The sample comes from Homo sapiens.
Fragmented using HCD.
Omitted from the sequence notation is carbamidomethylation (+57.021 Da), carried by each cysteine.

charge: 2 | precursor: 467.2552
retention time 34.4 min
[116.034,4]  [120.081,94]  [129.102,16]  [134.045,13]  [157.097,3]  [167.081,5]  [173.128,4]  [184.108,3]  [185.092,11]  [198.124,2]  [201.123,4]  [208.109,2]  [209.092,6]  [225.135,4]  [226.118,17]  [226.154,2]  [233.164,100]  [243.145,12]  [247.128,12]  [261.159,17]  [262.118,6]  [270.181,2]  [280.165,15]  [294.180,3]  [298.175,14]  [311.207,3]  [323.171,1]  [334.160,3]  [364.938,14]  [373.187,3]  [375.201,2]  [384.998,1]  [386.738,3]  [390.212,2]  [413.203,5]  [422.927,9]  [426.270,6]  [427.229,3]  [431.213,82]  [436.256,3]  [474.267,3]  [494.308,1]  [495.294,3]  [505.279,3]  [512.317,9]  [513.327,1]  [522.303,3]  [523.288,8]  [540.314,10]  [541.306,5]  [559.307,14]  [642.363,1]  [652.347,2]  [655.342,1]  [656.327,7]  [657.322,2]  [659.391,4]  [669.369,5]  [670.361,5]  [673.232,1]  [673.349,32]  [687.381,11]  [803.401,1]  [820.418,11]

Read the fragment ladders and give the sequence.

The precursor ion at m/z 467.2552 carries charge 2+, so its neutral mass is 932.496 Da.

y series, C-terminal residue first, counted from water plus a proton (19.018):
y1 134.045: +115.027 = D
y2 247.128: +113.083 = L/I
y3 334.160: +87.032 = S
y4 431.213: +97.053 = P
y5 559.307: +128.094 = K
y6 673.349: +114.042 = N
y7 820.418: +147.069 = F
Going from the last y ion to the whole peptide (MH+): 113.09 = L/I

From the N-terminus, the b series, with one proton (1.007) as its origin:
b2 261.159: +260.152 = tentatively F + L/I, order unknown
b3 375.201: +114.042 = N
b 687.381: +312.180 = an unassigned stretch
Interval from the last b ion to the full peptide (MH+ less H2O): 228.11 = tentatively D + L/I, or E + V, or M + P, order unknown

Record: peptide LFNKPSID, matched; mass 932.497 Da, calculated. Note that the steps do not separate L from I.

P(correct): 99%
Identified fragments:
116.034,y1-H2O
120.081,Imm-F
134.045,y1
157.097,int. PS-CO
167.081,int. PS-H2O
173.128,int. SI-CO
185.092,int. PS
201.123,int. SI
226.154,int. KP
233.164,a2
243.145,int. NK
247.128,y2
261.159,b2
262.118,int. FN
280.165,int. PSI-H2O
298.175,int. PSI
334.160,y3
375.201,b3
390.212,int. FNK
413.203,y4-H2O
426.270,int. KPSI
427.229,int. NKPS
431.213,y4
559.307,y5
655.342,y6-H2O
656.327,y6-NH3
659.391,a6
669.369,b6-H2O
670.361,b6-NH3
673.349,y6
687.381,b6
820.418,y7